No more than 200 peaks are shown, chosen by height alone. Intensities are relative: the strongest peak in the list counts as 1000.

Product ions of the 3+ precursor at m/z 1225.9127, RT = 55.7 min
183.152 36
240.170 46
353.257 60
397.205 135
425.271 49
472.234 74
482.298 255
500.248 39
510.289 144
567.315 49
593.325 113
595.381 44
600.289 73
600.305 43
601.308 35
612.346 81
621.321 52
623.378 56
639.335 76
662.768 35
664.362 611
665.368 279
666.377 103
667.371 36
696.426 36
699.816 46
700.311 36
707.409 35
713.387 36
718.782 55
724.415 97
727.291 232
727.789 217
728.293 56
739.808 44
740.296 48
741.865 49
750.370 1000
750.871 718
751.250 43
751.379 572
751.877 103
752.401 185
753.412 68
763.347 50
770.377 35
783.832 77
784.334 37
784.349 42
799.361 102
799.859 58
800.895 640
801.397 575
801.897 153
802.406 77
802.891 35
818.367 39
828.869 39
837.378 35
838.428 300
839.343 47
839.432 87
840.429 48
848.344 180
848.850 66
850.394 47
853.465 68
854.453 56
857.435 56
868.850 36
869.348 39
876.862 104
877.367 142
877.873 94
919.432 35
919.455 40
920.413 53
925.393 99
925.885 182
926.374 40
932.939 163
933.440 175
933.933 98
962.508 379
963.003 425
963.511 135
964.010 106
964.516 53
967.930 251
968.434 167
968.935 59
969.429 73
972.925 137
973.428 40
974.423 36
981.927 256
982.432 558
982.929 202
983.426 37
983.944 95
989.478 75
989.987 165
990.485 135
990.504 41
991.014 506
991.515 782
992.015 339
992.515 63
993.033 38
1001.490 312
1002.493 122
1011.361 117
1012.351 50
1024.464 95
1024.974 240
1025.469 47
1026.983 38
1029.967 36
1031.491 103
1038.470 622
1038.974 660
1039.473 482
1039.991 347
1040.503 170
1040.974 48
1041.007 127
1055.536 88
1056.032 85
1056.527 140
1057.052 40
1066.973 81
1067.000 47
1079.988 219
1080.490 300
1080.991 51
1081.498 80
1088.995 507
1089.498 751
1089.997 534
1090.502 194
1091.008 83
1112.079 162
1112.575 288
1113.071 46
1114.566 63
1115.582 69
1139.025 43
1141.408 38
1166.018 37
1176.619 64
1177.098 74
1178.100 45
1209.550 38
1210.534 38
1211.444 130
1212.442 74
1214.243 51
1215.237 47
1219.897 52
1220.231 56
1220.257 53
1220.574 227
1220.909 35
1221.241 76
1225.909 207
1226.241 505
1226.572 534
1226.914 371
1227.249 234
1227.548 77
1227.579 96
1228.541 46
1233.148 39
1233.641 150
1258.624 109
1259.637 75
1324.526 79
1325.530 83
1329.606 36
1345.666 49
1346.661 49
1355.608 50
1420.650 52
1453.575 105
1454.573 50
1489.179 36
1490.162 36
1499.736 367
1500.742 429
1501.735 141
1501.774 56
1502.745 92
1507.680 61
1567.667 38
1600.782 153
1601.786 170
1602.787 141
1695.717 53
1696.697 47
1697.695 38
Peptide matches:
- KLDDQS(ph)EDEALELEGPLITPGSGSIYSSPGLYSK (0.99)
Precursor mass error: +0.9 ppm; Matched intensity: 79%; Protein: Fermitin family homolog 2 (FERMT2, Q96AC1); Neutral mass: 3674.716 Da
Annotated peaks:
397.205: y3
510.289: y4
567.315: y5
664.362: y6
838.428: y8
1001.490: y9
1114.566: y10
1258.624: y12
1345.666: y13
1499.736: y15
750.370: y15++
1600.782: y16
800.895: y16++
857.435: y17++
962.508: y19++
991.014: y20++
1055.536: y21++
1112.079: y22++
1176.619: y23++
1233.148: y24++
472.234: b4
600.305: b5
1011.361: b8
1211.444: b10
1324.526: b11
662.768: b11++
1453.575: b12
727.291: b12++
783.832: b13++
1695.717: b14
848.344: b14++
876.862: b15++
925.393: b16++
981.927: b17++
1038.470: b18++
1088.995: b19++
1166.018: b21++
1209.550: b22++
741.865: y15-NH3++
1355.608: b12-H3PO4
718.782: b12-NH3++
799.361: b14-H3PO4++
839.343: b14-H2O++
932.939: b17-H3PO4++
972.925: b17-H2O++
989.478: b18-H3PO4++
1029.967: b18-NH3++
1039.991: b19-H3PO4++
1079.988: b19-H2O++
1329.606: b25-NH3++
1219.897: p-H2O+++
1225.909: p+++
601.308: b5 M+1
665.368: y6 M+1
666.377: y6 M+2
727.789: b12++ M+1
728.293: b12++ M+2
750.871: y15++ M+1
751.379: y15++ M+2
751.877: y15++ M+3
784.334: b13++ M+1
799.859: b14-H3PO4++ M+1
801.397: y16++ M+1
801.897: y16++ M+2
802.406: y16++ M+3
839.432: y8 M+1
840.429: y8 M+2
848.850: b14++ M+1
877.367: b15++ M+1
877.873: b15++ M+2
933.440: b17-H3PO4++ M+1
963.003: y19++ M+1
963.511: y19++ M+2
964.010: y19++ M+3
973.428: b17-H2O++ M+1
982.432: b17++ M+1
982.929: b17++ M+2
983.426: b17++ M+3
989.987: b18-H3PO4++ M+1
990.485: b18-H3PO4++ M+2
991.515: y20++ M+1
992.015: y20++ M+2
992.515: y20++ M+3
1002.493: y9 M+1
1038.974: b18++ M+1
1039.473: b18++ M+2
1056.032: y21++ M+1
1056.527: y21++ M+2
1080.490: b19-H2O++ M+1
1080.991: b19-H2O++ M+2
1081.498: b19-H2O++ M+3
1089.498: b19++ M+1
1089.997: b19++ M+2
1090.502: b19++ M+3
1112.575: y22++ M+1
1113.071: y22++ M+2
1212.442: b10 M+1
1220.231: p-H2O+++ M+1
1220.574: p-H2O+++ M+2
1220.909: p-H2O+++ M+3
1226.241: p+++ M+1
1226.572: p+++ M+2
1226.914: p+++ M+3
1259.637: y12 M+1
1325.530: b11 M+1
1346.661: y13 M+1
1454.573: b12 M+1
1500.742: y15 M+1
1501.735: y15 M+2
1502.745: y15 M+3
1601.786: y16 M+1
1602.787: y16 M+2

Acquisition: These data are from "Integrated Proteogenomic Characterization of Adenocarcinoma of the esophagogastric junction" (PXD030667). Taxon: Homo sapiens. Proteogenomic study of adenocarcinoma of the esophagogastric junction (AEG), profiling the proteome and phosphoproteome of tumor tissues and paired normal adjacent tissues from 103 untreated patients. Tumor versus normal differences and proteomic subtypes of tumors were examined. Cleavage enzyme: trypsin. The experiment used autoflex as its mass spectrometer.